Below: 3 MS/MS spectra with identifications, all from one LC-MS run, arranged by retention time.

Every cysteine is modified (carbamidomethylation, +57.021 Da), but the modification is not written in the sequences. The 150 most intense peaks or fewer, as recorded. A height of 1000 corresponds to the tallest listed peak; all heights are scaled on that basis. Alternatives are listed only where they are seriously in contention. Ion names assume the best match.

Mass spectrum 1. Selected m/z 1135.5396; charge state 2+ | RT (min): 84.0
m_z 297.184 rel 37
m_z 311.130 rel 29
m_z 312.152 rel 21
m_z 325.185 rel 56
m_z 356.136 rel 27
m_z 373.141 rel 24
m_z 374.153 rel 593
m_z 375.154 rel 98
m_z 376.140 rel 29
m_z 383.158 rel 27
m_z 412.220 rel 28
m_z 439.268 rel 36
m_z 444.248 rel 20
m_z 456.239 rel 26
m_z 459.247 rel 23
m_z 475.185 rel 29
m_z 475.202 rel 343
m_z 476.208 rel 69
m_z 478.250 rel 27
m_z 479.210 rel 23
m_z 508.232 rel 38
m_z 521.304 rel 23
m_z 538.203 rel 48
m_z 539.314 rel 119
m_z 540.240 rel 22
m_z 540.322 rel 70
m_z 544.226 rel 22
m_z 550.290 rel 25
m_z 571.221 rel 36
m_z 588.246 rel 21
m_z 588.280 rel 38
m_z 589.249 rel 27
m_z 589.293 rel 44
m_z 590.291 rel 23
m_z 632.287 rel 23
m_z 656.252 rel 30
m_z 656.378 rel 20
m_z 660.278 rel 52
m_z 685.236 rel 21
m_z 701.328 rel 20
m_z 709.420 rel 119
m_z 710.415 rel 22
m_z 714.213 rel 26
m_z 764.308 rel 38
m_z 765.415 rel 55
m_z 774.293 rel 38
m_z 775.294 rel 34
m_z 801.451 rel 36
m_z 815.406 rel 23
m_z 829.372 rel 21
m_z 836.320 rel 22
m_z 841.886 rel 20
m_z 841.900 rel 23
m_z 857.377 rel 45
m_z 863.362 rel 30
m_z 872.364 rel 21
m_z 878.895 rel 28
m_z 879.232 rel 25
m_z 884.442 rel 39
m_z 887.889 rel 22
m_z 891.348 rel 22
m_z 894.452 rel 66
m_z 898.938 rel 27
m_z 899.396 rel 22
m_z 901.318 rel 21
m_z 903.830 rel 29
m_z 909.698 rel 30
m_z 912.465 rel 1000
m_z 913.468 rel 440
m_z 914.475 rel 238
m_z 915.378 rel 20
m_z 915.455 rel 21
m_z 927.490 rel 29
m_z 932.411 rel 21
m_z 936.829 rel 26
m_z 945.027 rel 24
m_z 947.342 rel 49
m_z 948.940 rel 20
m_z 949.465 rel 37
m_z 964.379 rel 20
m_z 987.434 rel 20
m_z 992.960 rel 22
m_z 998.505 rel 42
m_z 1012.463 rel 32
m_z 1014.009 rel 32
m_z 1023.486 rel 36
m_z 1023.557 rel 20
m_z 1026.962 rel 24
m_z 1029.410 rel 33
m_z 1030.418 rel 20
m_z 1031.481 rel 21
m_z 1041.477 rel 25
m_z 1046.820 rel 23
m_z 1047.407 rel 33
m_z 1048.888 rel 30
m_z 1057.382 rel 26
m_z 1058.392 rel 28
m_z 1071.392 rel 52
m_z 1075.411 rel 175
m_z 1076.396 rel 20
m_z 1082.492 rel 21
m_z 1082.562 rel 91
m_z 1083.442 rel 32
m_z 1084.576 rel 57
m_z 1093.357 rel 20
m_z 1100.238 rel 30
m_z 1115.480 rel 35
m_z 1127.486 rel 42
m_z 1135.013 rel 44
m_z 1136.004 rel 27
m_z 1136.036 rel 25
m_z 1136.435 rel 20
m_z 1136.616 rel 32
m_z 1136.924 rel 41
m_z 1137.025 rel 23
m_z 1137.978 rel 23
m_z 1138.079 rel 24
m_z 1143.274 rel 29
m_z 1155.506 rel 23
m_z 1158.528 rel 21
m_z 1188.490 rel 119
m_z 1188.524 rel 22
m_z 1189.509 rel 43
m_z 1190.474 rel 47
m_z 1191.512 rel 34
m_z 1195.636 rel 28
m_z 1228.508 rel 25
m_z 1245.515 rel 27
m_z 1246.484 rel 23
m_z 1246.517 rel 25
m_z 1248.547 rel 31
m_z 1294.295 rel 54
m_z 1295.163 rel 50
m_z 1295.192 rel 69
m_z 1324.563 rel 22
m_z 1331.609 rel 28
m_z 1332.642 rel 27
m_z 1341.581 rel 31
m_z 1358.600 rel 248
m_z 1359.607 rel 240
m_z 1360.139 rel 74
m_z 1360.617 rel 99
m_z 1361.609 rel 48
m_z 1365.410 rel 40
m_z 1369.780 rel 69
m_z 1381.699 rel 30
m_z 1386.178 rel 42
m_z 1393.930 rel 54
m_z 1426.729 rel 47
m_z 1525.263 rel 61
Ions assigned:
| m/z | ion |
|---|---|
| 912.465 | y8 |
| 374.153 | y3 |
| 913.468 | y8+i |
| 475.202 | y4 |
| 1358.600 | b12 |
| 1359.607 | b12+i |
| 914.475 | y8+2i |
| 1075.411 | b9 |
| 539.314 | int. PQVIT |
| 1188.490 | b10 |
| 1360.617 | b12+2i |
| 375.154 | y3+i |
| 1082.562 | y10 |
| 540.322 | int. PQVIT+i |
| 476.208 | y4+i |
| 894.452 | y8-H2O |
| 325.185 | int. PQV |
| 1361.609 | b12+3i |
| 774.293 | b7 |
| 588.280 | y5 |
| 571.221 | b5-NH3 |
| 775.294 | b7+i |
| 1047.407 | a9 |
| 1341.581 | b12-NH3 |
| 1195.636 | y11 |
| 1058.392 | b9-NH3 |
| 1245.515 | b11 |
| 356.136 | y3-H2O |
| 1057.382 | b9-H2O |
| 1228.508 | b11-NH3 |
| 1246.517 | b11+i |
| 815.406 | y7 |
| 588.246 | b5 |
Potential peptides:
1. EAMQQADDWLGIPQVITPEE (90%)
Calculated monoisotopic mass: 2269.0573 Da
Mass error: +3.3 ppm

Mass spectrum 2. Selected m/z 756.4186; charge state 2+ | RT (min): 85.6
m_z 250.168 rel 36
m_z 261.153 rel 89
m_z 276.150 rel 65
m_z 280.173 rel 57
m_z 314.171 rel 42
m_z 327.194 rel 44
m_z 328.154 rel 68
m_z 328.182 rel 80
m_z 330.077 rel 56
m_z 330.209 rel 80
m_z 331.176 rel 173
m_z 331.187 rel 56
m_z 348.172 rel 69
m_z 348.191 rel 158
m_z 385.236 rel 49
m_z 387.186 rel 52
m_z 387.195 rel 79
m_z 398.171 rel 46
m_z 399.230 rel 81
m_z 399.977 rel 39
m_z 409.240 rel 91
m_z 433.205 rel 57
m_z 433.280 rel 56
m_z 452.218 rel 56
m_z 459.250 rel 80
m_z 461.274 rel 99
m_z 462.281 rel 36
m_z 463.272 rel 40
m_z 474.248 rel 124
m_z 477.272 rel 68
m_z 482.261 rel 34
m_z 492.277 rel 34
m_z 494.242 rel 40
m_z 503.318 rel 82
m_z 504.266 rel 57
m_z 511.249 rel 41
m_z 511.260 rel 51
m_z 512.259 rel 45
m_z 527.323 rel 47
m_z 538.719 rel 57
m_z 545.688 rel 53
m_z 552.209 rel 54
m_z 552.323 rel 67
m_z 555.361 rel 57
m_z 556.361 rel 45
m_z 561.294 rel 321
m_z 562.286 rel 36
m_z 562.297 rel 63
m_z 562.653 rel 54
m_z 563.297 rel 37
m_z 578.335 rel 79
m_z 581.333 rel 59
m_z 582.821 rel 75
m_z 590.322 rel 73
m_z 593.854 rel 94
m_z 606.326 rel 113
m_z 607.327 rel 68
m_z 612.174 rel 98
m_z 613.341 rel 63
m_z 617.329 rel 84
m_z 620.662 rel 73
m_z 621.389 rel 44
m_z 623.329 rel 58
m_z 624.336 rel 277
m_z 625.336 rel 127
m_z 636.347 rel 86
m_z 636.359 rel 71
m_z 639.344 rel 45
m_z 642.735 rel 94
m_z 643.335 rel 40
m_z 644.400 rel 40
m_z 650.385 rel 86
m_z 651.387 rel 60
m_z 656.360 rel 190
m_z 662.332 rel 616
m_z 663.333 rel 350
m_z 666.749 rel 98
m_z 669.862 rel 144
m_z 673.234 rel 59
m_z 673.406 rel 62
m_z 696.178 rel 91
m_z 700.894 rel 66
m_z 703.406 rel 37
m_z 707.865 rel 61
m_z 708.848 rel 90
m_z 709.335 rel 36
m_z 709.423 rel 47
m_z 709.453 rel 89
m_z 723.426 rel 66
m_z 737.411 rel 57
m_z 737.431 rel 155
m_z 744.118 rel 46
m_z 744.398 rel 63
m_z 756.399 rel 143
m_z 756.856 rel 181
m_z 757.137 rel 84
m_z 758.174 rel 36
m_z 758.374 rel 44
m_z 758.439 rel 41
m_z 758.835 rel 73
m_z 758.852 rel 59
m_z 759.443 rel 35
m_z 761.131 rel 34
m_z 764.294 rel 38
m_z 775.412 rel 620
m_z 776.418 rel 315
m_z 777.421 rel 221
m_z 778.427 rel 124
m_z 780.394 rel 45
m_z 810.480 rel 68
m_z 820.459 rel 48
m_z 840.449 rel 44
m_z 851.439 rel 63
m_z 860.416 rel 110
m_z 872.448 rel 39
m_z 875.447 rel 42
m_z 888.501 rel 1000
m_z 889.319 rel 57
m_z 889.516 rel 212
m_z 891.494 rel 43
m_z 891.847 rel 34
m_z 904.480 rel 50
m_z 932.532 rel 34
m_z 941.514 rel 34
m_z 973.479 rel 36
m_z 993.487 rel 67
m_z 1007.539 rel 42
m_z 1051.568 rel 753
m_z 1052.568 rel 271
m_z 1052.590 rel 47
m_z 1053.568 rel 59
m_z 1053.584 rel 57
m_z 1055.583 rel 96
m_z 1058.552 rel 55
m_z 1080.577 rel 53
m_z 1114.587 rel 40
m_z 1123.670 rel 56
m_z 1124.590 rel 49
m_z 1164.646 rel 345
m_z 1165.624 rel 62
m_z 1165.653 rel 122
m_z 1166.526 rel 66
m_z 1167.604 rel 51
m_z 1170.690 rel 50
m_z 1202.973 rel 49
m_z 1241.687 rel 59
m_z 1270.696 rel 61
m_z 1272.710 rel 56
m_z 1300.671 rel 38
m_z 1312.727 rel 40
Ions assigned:
| m/z | ion |
|---|---|
| 888.501 | y8 |
| 1051.568 | y9 |
| 775.412 | y7 |
| 662.332 | y6 |
| 663.333 | y6+i |
| 1164.646 | y10 |
| 561.294 | y5 |
| 776.418 | y7+i |
| 624.336 | b5 |
| 1052.568 | y9+i |
| 777.421 | y7+2i |
| 656.360 | y11^2 |
| 348.191 | b3 |
| 737.431 | b6 |
| 625.336 | b5+i |
| 778.427 | y7+3i |
| 1165.653 | y10+i |
| 606.326 | b5-H2O |
| 461.274 | b4 |
| 503.318 | int. LYLI |
| 582.821 | y10^2 |
| 607.327 | b5-H2O+i |
| 276.150 | y2 |
| 562.297 | y5+i |
| 1053.568 | y9+2i |
| 504.266 | y4 |
| 433.280 | a4 |
| 387.186 | int. ITGN(deam) |
| 709.423 | a6 |
| 511.249 | int. SFLY |
| 563.297 | y5+2i |
| 462.281 | b4+i |
Potential peptides:
1. LSFLYLITGN(deam)LEK (95%)
Calculated monoisotopic mass: 1510.8283 Da
Mass error: -3.7 ppm

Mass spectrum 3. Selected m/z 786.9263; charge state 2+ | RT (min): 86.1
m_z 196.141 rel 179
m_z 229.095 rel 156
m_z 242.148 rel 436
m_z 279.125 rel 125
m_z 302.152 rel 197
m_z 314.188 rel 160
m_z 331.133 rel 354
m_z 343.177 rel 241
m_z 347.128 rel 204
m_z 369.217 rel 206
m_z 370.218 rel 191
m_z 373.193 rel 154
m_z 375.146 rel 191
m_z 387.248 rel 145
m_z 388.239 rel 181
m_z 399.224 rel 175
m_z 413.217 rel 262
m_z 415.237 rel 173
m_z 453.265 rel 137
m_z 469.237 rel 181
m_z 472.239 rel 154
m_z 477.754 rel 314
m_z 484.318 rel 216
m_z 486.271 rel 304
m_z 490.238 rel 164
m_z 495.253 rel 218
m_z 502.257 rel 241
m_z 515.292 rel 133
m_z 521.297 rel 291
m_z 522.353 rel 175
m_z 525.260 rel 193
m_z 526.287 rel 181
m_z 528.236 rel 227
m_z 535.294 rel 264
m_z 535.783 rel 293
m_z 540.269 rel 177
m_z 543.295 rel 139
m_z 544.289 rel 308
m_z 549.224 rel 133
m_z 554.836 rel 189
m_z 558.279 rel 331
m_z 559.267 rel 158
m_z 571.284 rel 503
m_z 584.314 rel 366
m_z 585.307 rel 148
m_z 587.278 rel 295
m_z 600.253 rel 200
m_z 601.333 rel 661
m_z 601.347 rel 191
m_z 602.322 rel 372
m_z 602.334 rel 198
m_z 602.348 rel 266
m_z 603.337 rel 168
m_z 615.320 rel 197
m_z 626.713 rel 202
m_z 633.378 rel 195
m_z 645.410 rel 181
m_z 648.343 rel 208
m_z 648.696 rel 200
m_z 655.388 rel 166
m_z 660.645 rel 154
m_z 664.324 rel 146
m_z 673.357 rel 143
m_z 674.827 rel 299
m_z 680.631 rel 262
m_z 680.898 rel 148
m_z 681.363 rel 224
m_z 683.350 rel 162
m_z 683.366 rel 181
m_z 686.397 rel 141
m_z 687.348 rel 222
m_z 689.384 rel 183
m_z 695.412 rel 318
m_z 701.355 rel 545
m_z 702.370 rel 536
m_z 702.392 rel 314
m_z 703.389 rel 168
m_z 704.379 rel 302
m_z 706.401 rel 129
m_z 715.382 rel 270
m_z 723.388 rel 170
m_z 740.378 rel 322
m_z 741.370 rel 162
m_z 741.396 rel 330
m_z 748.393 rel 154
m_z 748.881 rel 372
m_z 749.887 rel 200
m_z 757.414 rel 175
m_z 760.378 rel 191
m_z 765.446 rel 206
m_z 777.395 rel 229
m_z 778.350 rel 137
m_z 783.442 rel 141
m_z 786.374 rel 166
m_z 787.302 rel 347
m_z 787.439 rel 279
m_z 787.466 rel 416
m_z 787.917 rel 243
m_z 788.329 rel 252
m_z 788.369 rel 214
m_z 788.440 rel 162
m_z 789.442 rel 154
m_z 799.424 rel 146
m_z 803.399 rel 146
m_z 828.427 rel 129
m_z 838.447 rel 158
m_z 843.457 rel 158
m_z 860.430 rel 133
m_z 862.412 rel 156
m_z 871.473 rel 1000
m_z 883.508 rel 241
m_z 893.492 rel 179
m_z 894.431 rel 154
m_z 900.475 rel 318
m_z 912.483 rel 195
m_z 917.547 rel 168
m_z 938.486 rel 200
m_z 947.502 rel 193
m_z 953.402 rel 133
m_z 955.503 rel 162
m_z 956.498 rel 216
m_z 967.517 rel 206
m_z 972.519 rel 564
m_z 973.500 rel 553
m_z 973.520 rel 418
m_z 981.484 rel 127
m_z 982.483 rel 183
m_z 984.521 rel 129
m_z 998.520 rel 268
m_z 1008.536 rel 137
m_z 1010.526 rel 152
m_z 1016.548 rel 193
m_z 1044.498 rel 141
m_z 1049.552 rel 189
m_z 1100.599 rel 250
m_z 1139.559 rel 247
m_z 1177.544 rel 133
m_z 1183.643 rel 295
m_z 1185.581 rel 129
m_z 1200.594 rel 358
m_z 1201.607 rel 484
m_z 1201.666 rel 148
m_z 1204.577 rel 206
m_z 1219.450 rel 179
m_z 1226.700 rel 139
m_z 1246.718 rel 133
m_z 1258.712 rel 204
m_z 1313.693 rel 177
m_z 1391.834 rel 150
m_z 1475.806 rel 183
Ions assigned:
| m/z | ion |
|---|---|
| 871.473 | b10 |
| 601.333 | y5 |
| 972.519 | b11 |
| 701.355 | b8 |
| 1201.607 | b13+i |
| 242.148 | y2-H2O |
| 973.520 | b11+i |
| 584.314 | y5-NH3 |
| 1200.594 | b13 |
| 740.378 | b9-H2O |
| 702.392 | y6 |
| 486.271 | b5 |
| 956.498 | y9-NH3 |
| 602.334 | y5+i |
| 302.152 | b3 |
| 1313.693 | b14 |
| 415.237 | b4 |
| 703.389 | y6+i |
| 683.350 | b8-H2O |
| 543.295 | b6 |
Potential peptides:
1. LGMIAGGTGITPMLQL (99%)
Calculated monoisotopic mass: 1571.8415 Da
Mass error: -2.2 ppm

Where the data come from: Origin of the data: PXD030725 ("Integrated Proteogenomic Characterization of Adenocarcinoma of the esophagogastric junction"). Material from Homo sapiens was analysed. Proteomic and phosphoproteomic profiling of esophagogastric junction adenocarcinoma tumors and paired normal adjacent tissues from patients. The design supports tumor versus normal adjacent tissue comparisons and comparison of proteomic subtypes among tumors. Sample conditions: material: esophagogastric junction tissue. Digestion enzyme: trypsin. MS instrument: autoflex.